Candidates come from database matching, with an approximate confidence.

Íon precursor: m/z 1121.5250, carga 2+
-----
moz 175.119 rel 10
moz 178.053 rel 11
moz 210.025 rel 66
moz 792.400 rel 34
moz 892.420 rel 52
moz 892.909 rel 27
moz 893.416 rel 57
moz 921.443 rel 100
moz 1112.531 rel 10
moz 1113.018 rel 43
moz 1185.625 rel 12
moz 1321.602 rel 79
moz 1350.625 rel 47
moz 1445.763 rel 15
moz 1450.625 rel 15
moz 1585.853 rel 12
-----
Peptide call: SIQEYRDSAGVDEGMAGLSTR (confidence 0.90)
Molecular formula: C91H148N28O36S
Theoretical neutral mass: 2241.0332 Da
Mass error: +1.0 ppm
Intensity explained: 80%
Backbone bonds with an ion: 5 of 20
From protein: PrkA AAA domain-containing protein (PA0588, Q9I5U9)
Protein positions: 398-418
Taxon: Pseudomonas aeruginosa
Observed mass: 2241.035 Da
Fragment assignments:
175.119,y1
792.400,y8
892.420,b7
892.909,y17^2+
893.416,y17^2+ isotope
921.443,y9
1112.531,p-H2O^2+
1113.018,p-NH3^2+
1321.602,b12
1350.625,y14
1450.625,b13

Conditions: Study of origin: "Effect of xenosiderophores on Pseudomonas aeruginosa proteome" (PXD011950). The biological material was derived from Pseudomonas aeruginosa PAO1. Cells lysed by sonication; protein precipitated with ammonium acetate in methanol, reduced, alkylated and digested with trypsin; nanoLC-MS/MS on an EASY-nLC 1000 with a Q Exactive Plus, label-free shotgun proteomics. Recorded for this sample: strain: PAO1; material: cell lysate; medium: iron-starvation medium. Proteolysis was carried out with trypsin.